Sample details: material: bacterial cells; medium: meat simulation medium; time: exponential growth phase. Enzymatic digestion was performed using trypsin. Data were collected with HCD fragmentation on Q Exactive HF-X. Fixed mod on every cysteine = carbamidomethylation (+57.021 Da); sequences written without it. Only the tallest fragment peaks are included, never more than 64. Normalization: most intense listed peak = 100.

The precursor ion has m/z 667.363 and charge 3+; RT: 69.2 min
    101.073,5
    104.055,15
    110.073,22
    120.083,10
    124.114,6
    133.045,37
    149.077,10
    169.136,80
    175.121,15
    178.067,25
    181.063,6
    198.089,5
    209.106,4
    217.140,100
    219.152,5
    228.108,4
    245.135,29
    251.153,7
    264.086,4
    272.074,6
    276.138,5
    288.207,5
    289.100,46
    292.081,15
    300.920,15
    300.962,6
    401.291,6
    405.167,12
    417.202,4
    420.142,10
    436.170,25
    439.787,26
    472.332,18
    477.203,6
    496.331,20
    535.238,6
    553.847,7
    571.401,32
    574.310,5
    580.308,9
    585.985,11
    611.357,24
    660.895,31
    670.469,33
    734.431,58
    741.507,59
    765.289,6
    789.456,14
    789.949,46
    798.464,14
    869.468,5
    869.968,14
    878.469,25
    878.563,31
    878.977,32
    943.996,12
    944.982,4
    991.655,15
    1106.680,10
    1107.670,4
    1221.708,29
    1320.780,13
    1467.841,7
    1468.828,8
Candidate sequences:
1) IMCQFVDDIHAVVALLR, 0.99
Mods: only the fixed ones | Theoretical neutral mass: 1999.0383 Da | Matched intensity: 82% | Cleavages seen: 16 of 16 | Source protein: GTP pyrophosphokinase family protein (RAK27_07550, A0AAW9K8B3) | Residues whose order the peaks leave open: none
Assigned peaks:
immonium Q: 101.073
immonium M: 104.055
immonium H: 110.073
immonium F: 120.083
immonium C(cam): 133.045
y1: 175.121
internal HA: 209.106
a2: 217.140
b2: 245.135
internal IH: 251.153
internal MC-CO: 264.086
internal QF: 276.138
y2: 288.207
internal CQ: 289.100
internal MC: 292.081
y3: 401.291
b3: 405.167
internal MCQ: 420.142
internal CQF: 436.170
y8^2: 439.787
y4: 472.332
internal FVDD: 477.203
y9^2: 496.331
internal CQFV: 535.238
y10^2: 553.847
y5: 571.401
y15^3: 585.985
y11^2: 611.357
y12^2: 660.895
y6: 670.469
y13^2: 734.431
y7: 741.507
y14-H2O^2: 789.456
y14-NH3^2: 789.949
y14^2: 798.464
y15-H2O^2: 869.468
y15-NH3^2: 869.968
y15^2: 878.469
y8: 878.563
y15^2 iso1: 878.977
y16^2: 943.996
y9: 991.655
y10: 1106.680
y11: 1221.708
y12: 1320.780
y13: 1467.841